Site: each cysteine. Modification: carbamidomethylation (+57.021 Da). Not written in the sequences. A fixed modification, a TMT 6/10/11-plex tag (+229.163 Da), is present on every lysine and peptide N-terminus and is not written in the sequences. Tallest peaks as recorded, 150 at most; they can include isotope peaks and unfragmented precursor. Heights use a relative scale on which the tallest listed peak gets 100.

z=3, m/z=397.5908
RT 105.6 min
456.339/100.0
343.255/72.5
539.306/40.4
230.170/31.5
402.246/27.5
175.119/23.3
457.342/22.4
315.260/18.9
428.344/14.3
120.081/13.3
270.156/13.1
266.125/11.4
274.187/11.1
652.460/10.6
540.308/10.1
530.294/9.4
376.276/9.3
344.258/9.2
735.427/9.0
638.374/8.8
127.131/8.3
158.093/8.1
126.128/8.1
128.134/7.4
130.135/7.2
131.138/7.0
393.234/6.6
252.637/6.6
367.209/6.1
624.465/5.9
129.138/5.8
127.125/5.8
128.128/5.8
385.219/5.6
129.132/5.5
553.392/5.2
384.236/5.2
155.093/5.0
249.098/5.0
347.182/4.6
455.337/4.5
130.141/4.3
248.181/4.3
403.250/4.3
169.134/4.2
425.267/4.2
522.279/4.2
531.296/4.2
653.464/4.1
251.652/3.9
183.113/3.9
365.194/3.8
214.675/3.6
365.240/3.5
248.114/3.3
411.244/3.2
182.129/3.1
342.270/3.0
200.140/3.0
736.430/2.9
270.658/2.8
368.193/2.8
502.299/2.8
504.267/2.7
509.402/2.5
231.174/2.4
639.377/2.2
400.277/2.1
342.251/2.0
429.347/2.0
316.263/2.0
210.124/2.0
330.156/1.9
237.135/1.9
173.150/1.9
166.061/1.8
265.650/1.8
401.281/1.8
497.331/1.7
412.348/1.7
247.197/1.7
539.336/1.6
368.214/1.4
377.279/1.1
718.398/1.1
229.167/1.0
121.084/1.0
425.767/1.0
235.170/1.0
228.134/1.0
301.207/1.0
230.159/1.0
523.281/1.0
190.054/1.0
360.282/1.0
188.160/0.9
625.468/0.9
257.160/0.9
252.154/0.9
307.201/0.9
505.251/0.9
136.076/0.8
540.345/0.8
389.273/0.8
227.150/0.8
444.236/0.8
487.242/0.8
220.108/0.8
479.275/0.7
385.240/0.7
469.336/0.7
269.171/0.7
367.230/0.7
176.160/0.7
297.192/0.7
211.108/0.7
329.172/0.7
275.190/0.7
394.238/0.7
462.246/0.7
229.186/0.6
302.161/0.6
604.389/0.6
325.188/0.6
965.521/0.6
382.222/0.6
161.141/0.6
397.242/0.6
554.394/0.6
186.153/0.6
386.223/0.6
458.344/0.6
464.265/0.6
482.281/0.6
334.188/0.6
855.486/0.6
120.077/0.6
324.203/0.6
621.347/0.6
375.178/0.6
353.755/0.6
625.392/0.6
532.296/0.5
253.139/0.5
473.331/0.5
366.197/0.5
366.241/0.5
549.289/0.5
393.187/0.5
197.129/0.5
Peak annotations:
- y1 +R, 175.119
- y2 +V, 274.187
- y3 +Q, 402.246
- y4 +H, 539.306
- y4++, 270.156
- y5 +V, 638.374
- y6 +P, 735.427
- b1 +L, 343.255
- b2 +I, 456.339
- b3 +P, 553.392
- b4 +V, 652.460
- y1-NH3, 158.093
- y2-NH3, 257.160
- y3-H2O, 384.236
- y3-NH3, 385.219
- y4-NH3, 522.279
- y5-NH3, 621.347
- y6-NH3, 718.398
- a1, 315.260
- a2, 428.344
- a4, 624.465
- internal PV-CO, 169.134
- internal PV, 197.129
- internal QV-CO, 200.140
- internal QV, 228.134
- internal VH, 237.135
- internal HQ, 266.125
- internal PVH, 334.188
- internal VHQ, 365.194
- internal PVHQ, 462.246
- internal VHQV, 464.265
- tag ion, 230.170
- tag reporter, 126.128
- tag reporter, 127.125
- tag reporter, 127.131
- tag reporter, 128.128
- tag reporter, 128.134
- tag reporter, 129.132
- tag reporter, 129.138
- tag reporter, 130.135
- tag reporter, 130.141
- tag reporter, 131.138
- tag ion iso1, 231.174
- y4++ iso1, 270.658
- y2 iso1, 275.190
- a1 iso1, 316.263
- b1 iso1, 344.258
- internal VHQ iso1, 366.197
- y3-H2O iso1, 385.240
- y3-NH3 iso1, 386.223
- y3 iso1, 403.250
- a2 iso1, 429.347
- b2 iso1, 457.342
- b2 iso2, 458.344
- y4-NH3 iso1, 523.281
- y4 iso1, 540.308
- b3 iso1, 554.394
- a4 iso1, 625.468
- y5 iso1, 639.377
- b4 iso1, 653.464
- y6 iso1, 736.430
Best candidate: LIPVHQVR (0.99)
Molecular formula: C52[13C]4H96N15[15N]O12
Error: +0.6 ppm
Bond coverage: 7 of 7
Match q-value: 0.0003
Measured neutral mass: 1189.751 Da
Residues the ladder does not order: none

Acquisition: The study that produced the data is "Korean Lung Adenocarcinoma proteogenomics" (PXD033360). This sample is of Homo sapiens origin. The protease used was trypsin. Instrument: Q Exactive; fragmentation: HCD.